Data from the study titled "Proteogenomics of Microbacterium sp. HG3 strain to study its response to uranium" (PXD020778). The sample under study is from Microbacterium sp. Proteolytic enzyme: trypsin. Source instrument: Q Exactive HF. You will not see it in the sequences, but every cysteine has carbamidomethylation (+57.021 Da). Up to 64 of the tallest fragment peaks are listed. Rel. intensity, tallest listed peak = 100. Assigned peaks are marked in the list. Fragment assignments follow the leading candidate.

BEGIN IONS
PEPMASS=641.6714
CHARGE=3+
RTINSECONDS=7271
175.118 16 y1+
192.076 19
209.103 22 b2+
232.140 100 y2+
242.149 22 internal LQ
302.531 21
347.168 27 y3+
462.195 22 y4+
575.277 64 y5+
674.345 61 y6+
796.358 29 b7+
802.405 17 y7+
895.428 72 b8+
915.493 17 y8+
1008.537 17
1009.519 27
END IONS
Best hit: AHPEVFDVLLQVLDDGR
Estimated probability: 99%
Could also be: nothing close
Chemical formula: C86H135N23O27 | Error: +1.3 ppm | Intensity explained: 85% | Bonds covered: 11 of 16 | Neutral mass: 1921.992 Da | Order taken from the database: A1-H2, P3-D7